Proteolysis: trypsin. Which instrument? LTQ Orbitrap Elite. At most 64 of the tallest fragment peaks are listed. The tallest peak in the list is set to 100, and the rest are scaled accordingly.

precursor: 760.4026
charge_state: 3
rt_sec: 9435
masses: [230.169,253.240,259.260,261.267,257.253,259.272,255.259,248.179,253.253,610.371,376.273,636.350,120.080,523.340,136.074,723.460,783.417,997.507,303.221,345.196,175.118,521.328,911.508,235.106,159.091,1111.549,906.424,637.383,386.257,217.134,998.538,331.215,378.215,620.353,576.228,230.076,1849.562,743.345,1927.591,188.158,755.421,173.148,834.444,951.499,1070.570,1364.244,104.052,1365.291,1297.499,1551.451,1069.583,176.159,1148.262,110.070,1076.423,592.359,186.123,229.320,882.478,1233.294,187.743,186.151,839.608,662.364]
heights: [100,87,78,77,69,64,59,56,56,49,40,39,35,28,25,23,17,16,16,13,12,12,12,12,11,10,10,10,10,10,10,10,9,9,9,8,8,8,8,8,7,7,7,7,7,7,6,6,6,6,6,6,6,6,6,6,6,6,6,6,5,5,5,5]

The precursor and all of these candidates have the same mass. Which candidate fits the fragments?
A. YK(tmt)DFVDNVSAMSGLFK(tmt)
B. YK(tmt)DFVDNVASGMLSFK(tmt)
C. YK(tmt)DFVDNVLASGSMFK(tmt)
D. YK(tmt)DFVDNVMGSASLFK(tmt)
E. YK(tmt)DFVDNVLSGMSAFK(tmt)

YK(tmt)DFVDNVASGMLSFK(tmt) (B).

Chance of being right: 99%
What each peak is: y1 = 376.273, y2 = 523.340, y3 = 610.371, y4 = 723.460, y6 = 911.508, y7 = 998.538, y8 = 1069.583, b2 = 521.328, b3 = 636.350, b4 = 783.417, b5 = 882.478, b6 = 997.507, b7 = 1111.549, y3-H2O = 592.359, a4 = 755.421, internal-K(tmt)DF = 620.353, immonium M = 104.052, immonium F = 120.080, immonium Y = 136.074, cleaved tag = 230.169